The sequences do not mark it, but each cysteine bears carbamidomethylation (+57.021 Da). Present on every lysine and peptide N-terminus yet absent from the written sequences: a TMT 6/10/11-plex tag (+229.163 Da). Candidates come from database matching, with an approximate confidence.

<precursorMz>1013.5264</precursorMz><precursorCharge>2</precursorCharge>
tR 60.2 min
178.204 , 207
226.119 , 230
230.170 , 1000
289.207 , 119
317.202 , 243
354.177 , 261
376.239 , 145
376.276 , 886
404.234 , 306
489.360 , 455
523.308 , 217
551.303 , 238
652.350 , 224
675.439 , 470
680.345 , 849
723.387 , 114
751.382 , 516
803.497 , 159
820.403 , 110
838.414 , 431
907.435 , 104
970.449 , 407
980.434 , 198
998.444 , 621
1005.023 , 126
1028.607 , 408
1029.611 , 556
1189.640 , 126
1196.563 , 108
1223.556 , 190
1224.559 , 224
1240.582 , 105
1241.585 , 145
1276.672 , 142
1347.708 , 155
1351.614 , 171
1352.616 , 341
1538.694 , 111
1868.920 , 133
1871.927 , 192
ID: SSFEASCPQQWIK (0.99)
Precursor mass error: -0.6 ppm
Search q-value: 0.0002
From protein: Cytochrome c oxidase assembly factor 6 homolog (Coa6, Q8BGD8)
Protein positions: 38-50
Taxon: Mus musculus
Residues whose order the peaks leave open: P8-Q9
Fragment matches:
internal PQ 226.119
whole tag 230.170
a1 289.207
b1 317.202
internal PQQ 354.177
a2 376.239
y1 376.276
b2 404.234
y2 489.360
a3 523.308
b3 551.303
a4 652.350
y3 675.439
b4 680.345
a5 723.387
b5 751.382
y4 803.497
b6-H2O 820.403
b6 838.414
a7 970.449
b7-H2O 980.434
b7 998.444
prec-NH3^2 1005.023
y6 1028.607
b9 1223.556
b9 13C 1224.559
b10 1351.614

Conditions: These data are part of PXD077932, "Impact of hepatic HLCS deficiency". Sample source (organism): Mus musculus. Sample conditions: run type: fraction series; material: liver; genotype: Hlcs floxed; time: 24 h fasted; tmt mix: eGFP-injected control and iCre-injected Hlcs liver knockout; fraction: 6. Enzyme: trypsin. Note that the data were acquired on Orbitrap Fusion Lumos with HCD fragmentation.